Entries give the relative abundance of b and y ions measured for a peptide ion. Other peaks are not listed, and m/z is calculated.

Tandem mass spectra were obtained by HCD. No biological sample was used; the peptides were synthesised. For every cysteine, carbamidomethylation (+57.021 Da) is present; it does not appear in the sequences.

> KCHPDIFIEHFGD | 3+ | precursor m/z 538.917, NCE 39
134.0448:3573 y1
191.0663:1667 y2
213.5995:476 b3²⁺
262.1259:476 b4²⁺
289.1329:1429 b2
319.6394:10000 b5²⁺
338.1347:1906 y3
376.1814:2144 b6²⁺
426.1918:7384 b3
449.7156:1667 b7²⁺
475.1936:7145 y4
506.2577:476 b8²⁺
570.7789:476 b9²⁺
604.2361:2619 y5
638.2715:4762 b5
717.3203:1667 y6
751.3556:1667 b6
864.3887:1667 y7
898.4240:1190 b7
977.4727:476 y8
1011.5081:476 b8
1092.4996:476 y9
1140.5507:953 b9

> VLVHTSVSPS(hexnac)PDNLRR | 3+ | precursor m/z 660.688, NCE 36
175.1190:5000 y1
213.1598:10000 b2
279.6772:4399 y4²⁺
385.7170:1400 y6²⁺
449.2871:2300 b4
550.3348:700 b5
558.3470:4399 y4
715.8654:1700 y11²⁺
766.3892:2300 y12²⁺
770.4268:400 y6
823.4672:600 b8
834.9186:2900 y13²⁺
884.4528:1801 y14²⁺
1210.6313:600 b10

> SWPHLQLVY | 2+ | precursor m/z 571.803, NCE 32
182.0812:9600 y1
274.1186:4299 b2
281.1496:2500 y2
375.1901:1600 b6²⁺
431.7321:500 b7²⁺
508.2303:1200 b4
621.3143:1801 b5
749.3729:6602 b6
862.4570:10000 b7
869.4880:2200 y7
961.5254:2200 b8

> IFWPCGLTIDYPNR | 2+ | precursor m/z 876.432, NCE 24
175.1190:200 y1
261.1598:1899 b2
386.2146:900 y3
447.2391:1300 b3
544.2918:200 b4
549.2780:1600 y4
604.7900:200 y10²⁺
653.3165:10000 y11²⁺
664.3049:700 y5
746.3561:7900 y12²⁺
761.3439:200 b6
777.3890:400 y6
819.8903:200 y13²⁺
874.4280:300 b7
878.4366:1100 y7
991.5208:200 y8
1048.5422:700 y9
1203.5867:100 b10
1208.5729:500 y10
1305.6256:7500 y11
1366.6500:100 b11
1491.7050:500 y12

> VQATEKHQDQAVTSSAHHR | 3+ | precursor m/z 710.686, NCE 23
618.8020:3333 b11²⁺
668.3362:6665 b12²⁺
795.3856:6665 y7
951.9619:10000 y17²⁺

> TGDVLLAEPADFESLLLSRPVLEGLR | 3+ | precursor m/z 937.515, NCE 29
159.0764:247 b2
175.1190:494 y1
274.1034:2839 b3
345.2245:864 y3
373.1718:988 b4
486.2558:1357 b5
599.3399:494 b6
670.3770:370 b7
726.9485:370 y13²⁺
783.4723:617 y7
799.4196:123 b8
865.0040:1975 y15²⁺
922.5175:494 y16²⁺
958.0360:247 y17²⁺
1006.5624:10000 y18²⁺
1063.0624:494 b20²⁺
1071.0837:3704 y19²⁺
1106.6023:8149 y20²⁺
1163.1443:5308 y21²⁺
1219.6863:2098 y22²⁺
1269.2205:247 y23²⁺

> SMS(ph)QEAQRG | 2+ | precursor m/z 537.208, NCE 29
219.0798:3899 b2
232.1404:2800 y2
360.1990:3401 y3
431.2361:9902 y4
560.2787:10000 y5
643.1793:900 b5
688.3373:4199 y6
855.3356:6499 y7

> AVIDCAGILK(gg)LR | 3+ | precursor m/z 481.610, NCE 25
171.1128:4600 b2
175.1190:800 y1
265.6741:200 y3²⁺
284.1969:400 b3
288.2030:1899 y2
322.2161:1300 y4²⁺
522.8028:3301 y8²⁺
530.3409:4500 y3
559.2545:200 b5
580.3162:3999 y9²⁺
630.2916:1700 b6
636.8583:10000 y10²⁺
643.4250:7998 y4
686.3925:300 y11²⁺
687.3130:1000 b7
756.5090:1400 y5
800.3971:300 b8
813.5305:6001 y6
884.5676:2900 y7
1044.5983:1300 y8
1159.6252:600 y9

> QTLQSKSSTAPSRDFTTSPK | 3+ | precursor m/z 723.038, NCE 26
230.1135:3899 b2
244.1656:5098 y2
331.1976:400 y3
343.1976:1700 b3
471.2562:1100 b4
568.2908:1200 y10²⁺
680.3614:5601 y6
697.8492:1200 y13²⁺
741.3652:6602 y14²⁺
744.3761:1100 b14²⁺
805.4127:3201 y15²⁺
848.9286:8301 y16²⁺
912.9579:8398 y17²⁺
962.4739:3701 b18²⁺
969.5000:10000 y18²⁺
1020.0238:1899 y19²⁺

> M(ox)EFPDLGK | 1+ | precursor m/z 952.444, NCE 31
147.1128:200 y1
204.1343:400 y2
277.0853:1500 b2
317.2183:2100 y3
424.1537:3799 b3
432.2453:300 y4
529.2980:10000 y5
636.2334:1400 b5
676.3665:3601 y6
749.3174:1300 b6
806.3389:400 b7

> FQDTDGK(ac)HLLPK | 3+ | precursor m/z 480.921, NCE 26
147.1128:400 y1
244.1656:4700 y2
276.1343:2500 b2
304.2000:200 y5²⁺
357.2496:800 y3
391.1612:300 b3
417.7634:1700 y7²⁺
470.3337:400 y4
486.2145:300 b8²⁺
525.8007:1600 y9²⁺
542.7565:400 b9²⁺
583.3142:10000 y10²⁺
607.3926:700 y5
647.3435:1801 y11²⁺
777.4981:200 y6
834.5196:500 y7
949.5466:500 y8

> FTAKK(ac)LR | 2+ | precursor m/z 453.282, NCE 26
175.1190:900 y1
249.1234:2400 b2
288.2030:900 y2
293.7054:1400 y4²⁺
329.2239:5801 y5²⁺
379.7478:8198 y6²⁺
448.2554:200 b4
458.3085:3799 y3
586.4035:3701 y4
618.3610:200 b5
657.4406:10000 y5
731.4450:300 b6
758.4883:2200 y6

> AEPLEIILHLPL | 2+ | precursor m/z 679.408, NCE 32
132.1019:200 y1
201.0870:1600 b2
229.1547:10000 y2
298.1397:600 b3
342.2387:900 y3
411.2238:200 b4
479.2976:900 y4
540.2664:400 b5
579.3683:2500 y10²⁺
592.3817:500 y5
653.3505:400 b6
705.4658:500 y6
766.4345:300 b7
818.5499:700 y7
879.5186:400 b8
947.5924:1400 y8
1016.5775:700 b9
1060.6765:500 y9
1129.6616:400 b10
1157.7292:800 y10

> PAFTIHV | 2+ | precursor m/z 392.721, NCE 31
118.0863:100 y1
169.0972:3101 b2
255.1452:10000 y2
316.1656:1000 b3
334.1818:300 b6²⁺
344.1949:200 y6²⁺
368.2292:1100 y3
417.2133:1700 b4
469.2769:800 y4
530.2973:200 b5
616.3453:1400 y5
687.3824:1600 y6